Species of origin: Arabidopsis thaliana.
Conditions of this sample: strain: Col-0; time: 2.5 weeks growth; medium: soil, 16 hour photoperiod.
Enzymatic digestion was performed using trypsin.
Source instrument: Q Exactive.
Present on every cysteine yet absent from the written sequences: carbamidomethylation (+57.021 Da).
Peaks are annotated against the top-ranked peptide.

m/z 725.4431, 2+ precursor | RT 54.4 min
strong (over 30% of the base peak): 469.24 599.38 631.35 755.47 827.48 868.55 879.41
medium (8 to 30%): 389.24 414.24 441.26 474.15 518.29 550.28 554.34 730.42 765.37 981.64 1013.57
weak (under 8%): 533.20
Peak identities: {"y3": 389.24, "b4": 469.24, "y5": 599.38, "y7": 755.47, "y8": 868.55, "y9": 981.64}
Suggested sequence: [Gln->pyro-Glu]-QLPFLLGVPILEK [fairly high]
Formula: C72H116N14O17 | Monoisotopic mass: 1448.8643 Da | Mass error: +5.1 ppm | Explained intensity: 43% | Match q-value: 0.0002 | Order not fixed by the main ion series: Q1-F4, G7-V8, P9-I10, L11-K13